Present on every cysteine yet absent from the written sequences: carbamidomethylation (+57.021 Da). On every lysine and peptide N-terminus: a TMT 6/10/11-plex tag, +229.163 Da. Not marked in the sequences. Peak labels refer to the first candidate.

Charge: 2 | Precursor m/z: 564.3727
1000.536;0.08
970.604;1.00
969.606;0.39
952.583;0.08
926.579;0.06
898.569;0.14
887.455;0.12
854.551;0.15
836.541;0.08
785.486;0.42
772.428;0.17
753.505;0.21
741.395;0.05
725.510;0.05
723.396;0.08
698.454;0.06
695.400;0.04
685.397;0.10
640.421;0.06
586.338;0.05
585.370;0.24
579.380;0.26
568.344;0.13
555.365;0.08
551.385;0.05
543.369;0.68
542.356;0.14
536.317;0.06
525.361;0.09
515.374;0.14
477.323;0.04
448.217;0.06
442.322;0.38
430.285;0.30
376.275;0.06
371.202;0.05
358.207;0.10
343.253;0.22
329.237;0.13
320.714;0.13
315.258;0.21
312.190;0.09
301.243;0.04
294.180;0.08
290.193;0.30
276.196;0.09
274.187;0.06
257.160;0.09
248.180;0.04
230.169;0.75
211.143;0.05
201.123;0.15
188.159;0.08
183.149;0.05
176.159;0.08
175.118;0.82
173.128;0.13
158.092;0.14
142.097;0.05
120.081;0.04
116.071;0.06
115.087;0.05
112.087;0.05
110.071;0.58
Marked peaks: [(112.09, "Imm-R-NH3"), (158.09, "y1-NH3"), (175.12, "y1"), (230.17, "cleaved tag"), (257.16, "y2-NH3"), (274.19, "y2"), (294.18, "int PIT-H2O"), (312.19, "int PIT"), (315.26, "a1"), (343.25, "b1"), (358.21, "y3-NH3"), (430.29, "b2"), (515.37, "a3"), (525.36, "b3-H2O"), (543.37, "b3"), (555.37, "parent-H2O++"), (568.34, "y5-NH3"), (585.37, "y5"), (640.42, "b4"), (698.45, "y6"), (725.51, "a5"), (753.51, "b5"), (785.49, "y7"), (836.54, "b6-H2O"), (854.55, "b6")]
Top hit: ISIPITVR (near certain, 99%)
Molecular formula: C49[13C]4H95N12[15N]O13
Monoisotopic mass: 1126.7277 Da
Mass error: +2.8 ppm
Cleavages seen: 7 of 7
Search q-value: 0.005
Protein: DNA replication licensing factor MCM5 (NEMVEDRAFT_v1g238608, A7RIT1)
Protein positions: 600-607
Measured neutral mass: 1126.731 Da
Order taken from the database: none

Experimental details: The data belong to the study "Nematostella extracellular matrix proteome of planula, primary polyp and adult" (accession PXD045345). The origin of the sample is Nematostella vectensis. Conditions of this sample: material: decellularized mesoglea (extracellular matrix). The digesting enzyme was trypsin. Instrument = Q Exactive.